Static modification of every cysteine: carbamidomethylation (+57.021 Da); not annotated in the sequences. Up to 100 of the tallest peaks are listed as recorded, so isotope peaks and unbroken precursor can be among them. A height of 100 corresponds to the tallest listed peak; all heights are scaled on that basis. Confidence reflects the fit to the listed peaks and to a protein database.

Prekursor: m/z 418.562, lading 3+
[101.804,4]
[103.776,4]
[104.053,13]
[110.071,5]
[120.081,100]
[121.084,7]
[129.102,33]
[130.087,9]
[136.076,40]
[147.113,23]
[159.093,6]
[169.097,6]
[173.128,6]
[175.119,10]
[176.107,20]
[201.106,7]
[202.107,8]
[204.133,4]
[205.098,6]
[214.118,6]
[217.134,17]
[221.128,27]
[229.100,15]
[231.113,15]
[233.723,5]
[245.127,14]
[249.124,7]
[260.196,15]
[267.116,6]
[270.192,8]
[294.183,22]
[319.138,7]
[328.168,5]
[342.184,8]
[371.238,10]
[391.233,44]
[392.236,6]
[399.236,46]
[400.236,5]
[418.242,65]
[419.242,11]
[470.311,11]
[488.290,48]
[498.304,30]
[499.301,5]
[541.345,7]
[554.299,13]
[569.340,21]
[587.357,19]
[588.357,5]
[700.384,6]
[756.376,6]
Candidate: RLEVAMYPFK, 99%
Formula: C59H92N14O14S; Explained intensity: 59%; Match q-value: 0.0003; Source protein: Selenoprotein N (SELENON, Q9NZV5); Position in protein: 417-426; Organism: Homo sapiens; Neutral mass: 1252.664 Da; Residues whose order the peaks leave open: R1-L2
Labelled peaks: Imm-M = 104.053 | Imm-F = 120.081 | Imm-F 13C = 121.084 | y1-18 = 129.102 | y1-17 = 130.087 | Imm-Y = 136.076 | y1 = 147.113 | internal-PF-28 = 217.134 | internal-PF = 245.127 | b2 = 270.192 | y2 = 294.183 | b6-17^2 = 342.184 | a3 = 371.238 | y3 = 391.233 | y3 13C = 392.236 | b3 = 399.236 | b3 13C = 400.236 | a4 = 470.311 | b4 = 498.304 | a5 = 541.345 | y4 = 554.299 | b5 = 569.340 | b6 = 700.384 | y6 = 756.376

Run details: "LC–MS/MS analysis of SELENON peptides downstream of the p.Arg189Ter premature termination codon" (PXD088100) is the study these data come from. Sampled organism(s): Homo sapiens. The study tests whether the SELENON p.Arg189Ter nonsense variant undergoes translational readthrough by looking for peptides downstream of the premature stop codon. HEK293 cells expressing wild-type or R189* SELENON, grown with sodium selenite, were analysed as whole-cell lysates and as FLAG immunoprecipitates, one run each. The sample: strain: HEK293; material: cultured cells; genotype: expressing wild-type SELENON (FLAG-tagged); treatment: sodium selenite; dose: 1 µM; extract: whole-cell lysate, gel-separated. Protein cleavage by trypsin. MS2 spectra: HCD, acquired on Q Exactive.